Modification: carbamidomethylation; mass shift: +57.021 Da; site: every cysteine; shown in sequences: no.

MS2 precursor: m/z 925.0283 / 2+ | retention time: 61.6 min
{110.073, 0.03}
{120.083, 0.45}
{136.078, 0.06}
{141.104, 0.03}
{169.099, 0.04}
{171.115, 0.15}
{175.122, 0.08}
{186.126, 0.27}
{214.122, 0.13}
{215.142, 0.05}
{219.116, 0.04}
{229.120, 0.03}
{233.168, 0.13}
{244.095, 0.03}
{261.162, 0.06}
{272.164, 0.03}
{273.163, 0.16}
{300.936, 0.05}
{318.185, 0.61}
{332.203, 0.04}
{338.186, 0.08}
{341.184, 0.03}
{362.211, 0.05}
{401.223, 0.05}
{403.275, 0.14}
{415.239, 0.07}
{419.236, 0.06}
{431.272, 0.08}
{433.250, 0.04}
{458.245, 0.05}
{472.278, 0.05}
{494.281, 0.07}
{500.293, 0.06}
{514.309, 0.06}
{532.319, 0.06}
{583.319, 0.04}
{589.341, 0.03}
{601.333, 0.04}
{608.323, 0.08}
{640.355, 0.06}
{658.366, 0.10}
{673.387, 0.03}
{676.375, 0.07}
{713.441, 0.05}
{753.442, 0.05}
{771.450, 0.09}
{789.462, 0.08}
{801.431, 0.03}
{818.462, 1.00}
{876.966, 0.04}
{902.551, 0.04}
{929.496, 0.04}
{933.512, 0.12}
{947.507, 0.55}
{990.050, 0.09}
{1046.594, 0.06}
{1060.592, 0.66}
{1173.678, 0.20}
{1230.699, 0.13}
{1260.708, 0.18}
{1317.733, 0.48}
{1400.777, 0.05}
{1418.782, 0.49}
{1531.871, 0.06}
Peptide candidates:
* VAFITGSLLEPINGVYR - secure, 99%
Modified residues: none; Chemical formula: C86H137N21O24; Calculated mass: 1848.0145 Da; Error: +14.9 ppm; Share of listed intensity explained: 79%; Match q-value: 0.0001; Species: Carnobacterium maltaromaticum; Measured neutral mass: 1848.042 Da; Order not shown by the fragments: V1-A2, P11-I12, G14-V15
What each peak is: 120.083 imm. F; 136.078 imm. Y; 171.115 b2; 175.122 y1; 215.142 int. IT; 219.116 int. AF; 233.168 int. FI-CO; 261.162 int. FI; 272.164 int. ITG; 318.185 b3; 332.203 int. AFI; 338.186 y2; 362.211 int. FIT; 403.275 a4; 419.236 int. FITG; 431.272 b4; 433.250 int. AFIT; 494.281 y4; 514.309 b5-H2O; 532.319 b5; 589.341 b6; 608.323 y5; 658.366 b7-H2O; 676.375 b7; 771.450 b8-H2O; 789.462 b8; 801.431 y7-NH3; 818.462 y7; 902.551 b9; 929.496 y8-H2O; 947.507 y8; 1060.592 y9; 1173.678 y10; 1260.708 y11; 1317.733 y12; 1400.777 y13-H2O; 1418.782 y13; 1531.871 y14

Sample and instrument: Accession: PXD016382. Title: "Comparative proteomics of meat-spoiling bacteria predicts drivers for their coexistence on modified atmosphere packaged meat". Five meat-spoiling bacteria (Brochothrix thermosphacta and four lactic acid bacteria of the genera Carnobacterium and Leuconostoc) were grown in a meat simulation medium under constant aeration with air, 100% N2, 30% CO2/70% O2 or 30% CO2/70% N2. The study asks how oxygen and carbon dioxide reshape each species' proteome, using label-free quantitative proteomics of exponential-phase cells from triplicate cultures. Conditions of this sample: material: bacterial cells; medium: meat simulation medium; time: exponential growth phase. Enzyme used for proteolysis: trypsin. Instrument and fragmentation method: Q Exactive HF-X, HCD.